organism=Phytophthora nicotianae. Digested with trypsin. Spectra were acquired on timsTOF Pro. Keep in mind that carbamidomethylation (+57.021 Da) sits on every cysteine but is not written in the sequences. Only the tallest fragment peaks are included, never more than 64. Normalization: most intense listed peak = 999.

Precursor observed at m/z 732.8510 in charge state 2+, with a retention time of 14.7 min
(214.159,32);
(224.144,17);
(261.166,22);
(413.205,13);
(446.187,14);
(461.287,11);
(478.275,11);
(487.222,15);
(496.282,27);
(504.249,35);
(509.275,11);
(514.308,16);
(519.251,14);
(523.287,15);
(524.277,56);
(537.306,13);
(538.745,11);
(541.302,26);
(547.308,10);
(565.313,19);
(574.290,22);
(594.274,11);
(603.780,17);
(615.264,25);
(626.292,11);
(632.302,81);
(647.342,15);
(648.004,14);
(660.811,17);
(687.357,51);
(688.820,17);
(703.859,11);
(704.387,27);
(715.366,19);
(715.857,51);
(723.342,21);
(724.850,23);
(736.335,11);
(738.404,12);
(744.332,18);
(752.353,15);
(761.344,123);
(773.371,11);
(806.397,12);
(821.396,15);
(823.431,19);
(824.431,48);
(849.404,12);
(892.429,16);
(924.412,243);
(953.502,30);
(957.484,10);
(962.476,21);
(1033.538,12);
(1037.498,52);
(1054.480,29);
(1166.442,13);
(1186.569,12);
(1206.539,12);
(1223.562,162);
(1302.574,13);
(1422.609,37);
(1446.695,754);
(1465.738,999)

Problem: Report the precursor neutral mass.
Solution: 1463.687 Da = 2 × (m/z − 1.00728).

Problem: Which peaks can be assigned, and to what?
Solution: 504.249 = y4, 632.302 = y5, 761.344 = y6, 924.412 = y7, 1037.498 = y8, 519.251 = y8(2+), 1223.562 = y10, 541.302 = b5, 487.222 = y4-17, 1206.539 = y10-17, 224.144 = b2-18, 523.287 = b5-18, 524.277 = b5-17, 214.159 = a2

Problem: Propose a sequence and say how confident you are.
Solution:
1. QIGEIYEQQDNK (secure, 99%)

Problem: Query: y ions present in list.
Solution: y4, y5, y6, y7, y8 and y10.